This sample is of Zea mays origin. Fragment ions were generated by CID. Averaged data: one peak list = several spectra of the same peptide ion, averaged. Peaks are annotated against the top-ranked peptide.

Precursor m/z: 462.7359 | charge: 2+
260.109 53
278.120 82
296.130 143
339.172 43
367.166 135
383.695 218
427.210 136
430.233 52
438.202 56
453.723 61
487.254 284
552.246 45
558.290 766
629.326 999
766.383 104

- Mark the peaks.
  430.233 y4, 487.254 y5, 558.290 y6, 629.326 y7, 766.383 y8, 383.695 y8(2+), 427.210 y9(2+), 296.130 b3, 367.166 b4, 438.202 b5, 552.246 b7, 278.120 b3-18, 339.172 a4, 453.723 p-18(2+)

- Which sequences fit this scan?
  1. ASHAAGGPTR | 99%

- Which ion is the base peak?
  The ion observed at m/z 629.326 is y7. It represents the last 7 residues (AAGGPTR), charge 1+.

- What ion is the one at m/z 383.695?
  The peak at m/z 383.695 belongs to y8(2+), i.e. the last 8 residues (HAAGGPTR), charge 2+.